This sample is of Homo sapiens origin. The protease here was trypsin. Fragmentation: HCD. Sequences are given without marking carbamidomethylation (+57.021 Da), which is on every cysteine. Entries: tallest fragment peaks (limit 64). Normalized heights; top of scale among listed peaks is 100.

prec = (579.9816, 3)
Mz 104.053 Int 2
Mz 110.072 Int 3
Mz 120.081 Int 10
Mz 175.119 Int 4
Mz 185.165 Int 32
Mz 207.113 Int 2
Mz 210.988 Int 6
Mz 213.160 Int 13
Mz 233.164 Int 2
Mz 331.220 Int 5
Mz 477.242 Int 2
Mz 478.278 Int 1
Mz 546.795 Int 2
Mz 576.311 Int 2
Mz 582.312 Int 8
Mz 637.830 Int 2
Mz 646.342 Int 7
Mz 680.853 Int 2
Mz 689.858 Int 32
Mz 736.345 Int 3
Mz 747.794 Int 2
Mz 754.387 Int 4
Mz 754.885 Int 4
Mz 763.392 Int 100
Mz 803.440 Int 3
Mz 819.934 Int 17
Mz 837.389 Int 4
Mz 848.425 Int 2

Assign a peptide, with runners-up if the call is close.
VLFSQAQVYELERR [confident]

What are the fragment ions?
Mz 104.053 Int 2 [?]
Mz 110.072 Int 3 [?]
Mz 120.081 Int 10 [F immonium]
Mz 175.119 Int 4 [y1]
Mz 185.165 Int 32 [a2]
Mz 207.113 Int 2 [?]
Mz 210.988 Int 6 [?]
Mz 213.160 Int 13 [b2]
Mz 233.164 Int 2 [?]
Mz 331.220 Int 5 [y2]
Mz 477.242 Int 2 [?]
Mz 478.278 Int 1 [?]
Mz 546.795 Int 2 [y8++]
Mz 576.311 Int 2 [?]
Mz 582.312 Int 8 [y9++]
Mz 637.830 Int 2 [y10-NH3++]
Mz 646.342 Int 7 [y10++]
Mz 680.853 Int 2 [y11-H2O++]
Mz 689.858 Int 32 [y11++]
Mz 736.345 Int 3 [?]
Mz 747.794 Int 2 [?]
Mz 754.387 Int 4 [y12-H2O++]
Mz 754.885 Int 4 [y12-NH3++]
Mz 763.392 Int 100 [y12++]
Mz 803.440 Int 3 [?]
Mz 819.934 Int 17 [y13++]
Mz 837.389 Int 4 [?]
Mz 848.425 Int 2 [y6-NH3]